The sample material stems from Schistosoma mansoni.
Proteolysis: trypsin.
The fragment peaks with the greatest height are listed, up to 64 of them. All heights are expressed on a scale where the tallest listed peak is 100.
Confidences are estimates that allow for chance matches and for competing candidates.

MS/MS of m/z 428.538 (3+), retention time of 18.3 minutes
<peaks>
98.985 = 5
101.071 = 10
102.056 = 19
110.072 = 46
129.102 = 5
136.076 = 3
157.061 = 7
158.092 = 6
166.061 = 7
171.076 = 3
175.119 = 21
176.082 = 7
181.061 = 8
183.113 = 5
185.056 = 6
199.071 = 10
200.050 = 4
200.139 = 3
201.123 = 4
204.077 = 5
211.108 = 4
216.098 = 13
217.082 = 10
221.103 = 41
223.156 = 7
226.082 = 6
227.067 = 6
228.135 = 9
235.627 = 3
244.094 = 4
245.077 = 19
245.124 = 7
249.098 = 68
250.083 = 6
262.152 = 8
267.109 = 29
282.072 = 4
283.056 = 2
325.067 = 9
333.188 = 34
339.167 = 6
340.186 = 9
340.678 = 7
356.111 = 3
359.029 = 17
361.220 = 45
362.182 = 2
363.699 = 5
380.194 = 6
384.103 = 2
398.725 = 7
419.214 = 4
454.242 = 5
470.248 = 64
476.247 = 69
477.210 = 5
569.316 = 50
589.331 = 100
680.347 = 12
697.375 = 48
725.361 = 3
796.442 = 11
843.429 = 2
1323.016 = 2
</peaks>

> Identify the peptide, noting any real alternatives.
NEDEVQVHSAR, 95%

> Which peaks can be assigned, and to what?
{"y1": 175.12, "y3": 333.19, "y4": 470.25, "y4^2": 235.63, "y5": 569.32, "y6": 697.38, "y7": 796.44, "y7^2": 398.73, "b2": 244.09, "y1-17": 158.09, "y6-17": 680.35, "y6-18^2": 340.19, "y6-17^2": 340.68, "y8-18^2": 454.24, "b2-18": 226.08, "b2-17": 227.07, "a2": 216.10, "Q immonium": 101.07, "E immonium": 102.06, "H immonium": 110.07}